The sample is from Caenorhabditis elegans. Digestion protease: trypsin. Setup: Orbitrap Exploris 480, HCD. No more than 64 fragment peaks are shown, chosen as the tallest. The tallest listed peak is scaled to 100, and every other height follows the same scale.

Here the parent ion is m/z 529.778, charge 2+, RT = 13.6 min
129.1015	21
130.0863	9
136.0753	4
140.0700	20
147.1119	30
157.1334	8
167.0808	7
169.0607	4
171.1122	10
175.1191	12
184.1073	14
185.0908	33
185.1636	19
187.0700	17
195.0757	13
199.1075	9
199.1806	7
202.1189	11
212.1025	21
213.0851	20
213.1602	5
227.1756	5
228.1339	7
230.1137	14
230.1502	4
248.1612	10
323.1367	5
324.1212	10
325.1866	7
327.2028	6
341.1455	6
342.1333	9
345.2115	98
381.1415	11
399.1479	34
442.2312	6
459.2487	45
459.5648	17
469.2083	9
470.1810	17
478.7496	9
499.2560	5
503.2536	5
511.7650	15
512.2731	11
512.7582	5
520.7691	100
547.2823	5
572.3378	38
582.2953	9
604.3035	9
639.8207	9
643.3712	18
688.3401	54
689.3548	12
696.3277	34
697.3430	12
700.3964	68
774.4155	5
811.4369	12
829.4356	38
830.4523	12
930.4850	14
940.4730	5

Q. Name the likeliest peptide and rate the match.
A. QTEGALNPTK (99%)

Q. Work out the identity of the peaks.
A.
- 129.1015: y1-H2O
- 130.0863: y1-NH3
- 147.1119: y1
- 169.0607: internal EG-H2O
- 171.1122: internal PT-CO
- 187.0700: internal EG
- 199.1075: internal PT
- 202.1189: a2
- 212.1025: b2-H2O
- 213.0851: b2-NH3
- 228.1339: internal LN
- 230.1137: b2
- 230.1502: y2-H2O
- 248.1612: y2
- 325.1866: internal LNP
- 327.2028: y3-H2O
- 341.1455: b3-H2O
- 342.1333: b3-NH3
- 345.2115: y3
- 399.1479: b4-NH3
- 442.2312: y4-NH3
- 459.2487: y4
- 469.2083: b5-H2O
- 470.1810: b5-NH3
- 520.7691: parent-H2O++
- 572.3378: y5
- 643.3712: y6
- 696.3277: b7-H2O
- 700.3964: y7
- 811.4369: y8-H2O
- 829.4356: y8
- 930.4850: y9

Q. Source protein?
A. C-type lectin domain-containing protein 87 (clec-87, Q9XVS3), residues 163 to 172.

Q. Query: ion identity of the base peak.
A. The ion at m/z 520.7691 is parent-H2O++, corresponding to the whole peptide after loss of water.

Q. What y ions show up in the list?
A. y1, y2, y3, y4, y5, y6, y7, y8 and y9.